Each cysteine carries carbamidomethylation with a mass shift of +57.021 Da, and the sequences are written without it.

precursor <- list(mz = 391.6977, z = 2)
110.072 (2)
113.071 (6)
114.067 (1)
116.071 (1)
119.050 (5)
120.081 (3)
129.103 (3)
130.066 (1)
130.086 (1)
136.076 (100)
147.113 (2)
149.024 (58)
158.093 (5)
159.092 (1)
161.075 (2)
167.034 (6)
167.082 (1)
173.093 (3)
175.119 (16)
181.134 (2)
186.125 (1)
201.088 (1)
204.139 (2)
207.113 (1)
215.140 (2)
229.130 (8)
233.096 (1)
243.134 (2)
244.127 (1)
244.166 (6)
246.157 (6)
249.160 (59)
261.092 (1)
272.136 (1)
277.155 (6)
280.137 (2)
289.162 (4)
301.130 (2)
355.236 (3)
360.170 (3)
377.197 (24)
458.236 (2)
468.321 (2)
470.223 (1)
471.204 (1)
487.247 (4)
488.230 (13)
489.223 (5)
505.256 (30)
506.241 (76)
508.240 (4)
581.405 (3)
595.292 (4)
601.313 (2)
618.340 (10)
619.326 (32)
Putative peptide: YLQ(+0.98)MAR [0.99]
Calculated mass: 781.3793 Da
Matched intensity: 65%
Taxon: Homo sapiens
Observed mass: 781.381 Da
Peak identities:
136.076	imm Y
506.241	y4
249.160	a2
619.326	y5
377.197	y3
175.119	y1
488.230	y4-H2O
229.130	y2-NH3
246.157	y2
277.155	b2
158.093	y1-NH3
360.170	y3-NH3
243.134	internal LQ(+0.98)
215.140	internal LQ(+0.98)-CO
233.096	internal Q(+0.98)M-CO
261.092	internal Q(+0.98)M

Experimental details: Species sampled: Homo sapiens. The sample was digested using trypsin. Frag. method: HCD.